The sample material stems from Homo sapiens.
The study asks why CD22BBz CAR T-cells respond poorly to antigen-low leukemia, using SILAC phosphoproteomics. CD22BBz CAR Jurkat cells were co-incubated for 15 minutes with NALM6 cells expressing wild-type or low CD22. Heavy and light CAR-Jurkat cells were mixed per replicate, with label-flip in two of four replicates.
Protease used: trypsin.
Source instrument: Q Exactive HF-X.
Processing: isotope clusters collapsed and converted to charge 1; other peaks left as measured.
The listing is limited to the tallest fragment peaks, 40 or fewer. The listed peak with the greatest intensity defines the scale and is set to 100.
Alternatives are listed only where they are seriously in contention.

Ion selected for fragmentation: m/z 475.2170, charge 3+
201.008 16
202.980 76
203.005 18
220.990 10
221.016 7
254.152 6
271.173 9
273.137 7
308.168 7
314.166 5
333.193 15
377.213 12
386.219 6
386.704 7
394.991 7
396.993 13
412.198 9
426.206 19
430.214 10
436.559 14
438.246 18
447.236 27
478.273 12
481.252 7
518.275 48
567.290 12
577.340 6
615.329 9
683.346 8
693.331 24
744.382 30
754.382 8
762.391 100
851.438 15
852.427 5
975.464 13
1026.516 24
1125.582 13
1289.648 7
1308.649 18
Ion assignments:
333.193,y2
447.236,y3
518.275,y4
615.329,y5
308.168,y5²⁺
430.214,y3-NH3
1026.516,y9-H3PO4
1125.582,y10-H3PO4
438.246,b4-H2O
567.290,b5-H2O
Suggested sequence: EAVREGS[Phospho]PANWK
Conf.: very high, 99%
Modifications: phosphorylation on S7
Intensity explained: 27%
Bonds covered: 4 of 11
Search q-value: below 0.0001
Organism: Homo sapiens